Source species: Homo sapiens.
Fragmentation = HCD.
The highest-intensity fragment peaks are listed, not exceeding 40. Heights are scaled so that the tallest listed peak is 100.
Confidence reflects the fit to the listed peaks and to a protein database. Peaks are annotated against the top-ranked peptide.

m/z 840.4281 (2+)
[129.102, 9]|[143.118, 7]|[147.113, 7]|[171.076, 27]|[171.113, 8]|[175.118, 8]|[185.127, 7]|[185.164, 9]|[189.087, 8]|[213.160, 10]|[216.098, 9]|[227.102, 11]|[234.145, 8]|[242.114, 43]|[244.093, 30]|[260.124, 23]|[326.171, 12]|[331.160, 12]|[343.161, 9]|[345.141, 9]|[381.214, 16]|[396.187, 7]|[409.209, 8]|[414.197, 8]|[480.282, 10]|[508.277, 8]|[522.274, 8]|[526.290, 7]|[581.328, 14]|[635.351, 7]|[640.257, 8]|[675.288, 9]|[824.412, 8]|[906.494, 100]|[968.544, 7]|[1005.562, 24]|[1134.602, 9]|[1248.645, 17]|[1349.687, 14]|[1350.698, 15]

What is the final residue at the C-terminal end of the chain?
K (lysine).

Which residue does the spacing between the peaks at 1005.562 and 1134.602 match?
Difference 129.040, in line with glutamate (E) (residue mass 129.043).

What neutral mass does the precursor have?
That works out to 1678.842 Da: (m/z − 1.00728) × 2.

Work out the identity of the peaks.
147.11: y1
234.15: y2
381.21: y3
480.28: y4
581.33: y5
906.49: y8
1005.56: y9
1134.60: y10
1248.65: y11
1349.69: y12
189.09: b2
260.12: b3
331.16: b4
675.29: b7
129.10: y1-H2O
171.08: b2-H2O
242.11: b3-H2O
414.20: b5-H2O
216.10: internal TN
227.10: internal PE
244.09: internal NE
326.17: internal EVP
343.16: internal NEV
345.14: internal TNE
526.29: internal PEVTV
1350.70: y12 M+1

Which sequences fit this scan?
STAATNEVPEVTVFSK (0.99)

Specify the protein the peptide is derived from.
HLA class II histocompatibility antigen, DQ alpha 1 chain (HLA-DQA1, P01909), residues 104 to 119; the same sequence is also encoded elsewhere (other genes: 1).

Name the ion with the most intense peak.
m/z 906.494 represents y8, namely the last 8 residues (PEVTVFSK), charge 1+.

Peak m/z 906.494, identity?
m/z 906.494 represents y8, namely the last 8 residues (PEVTVFSK), charge 1+.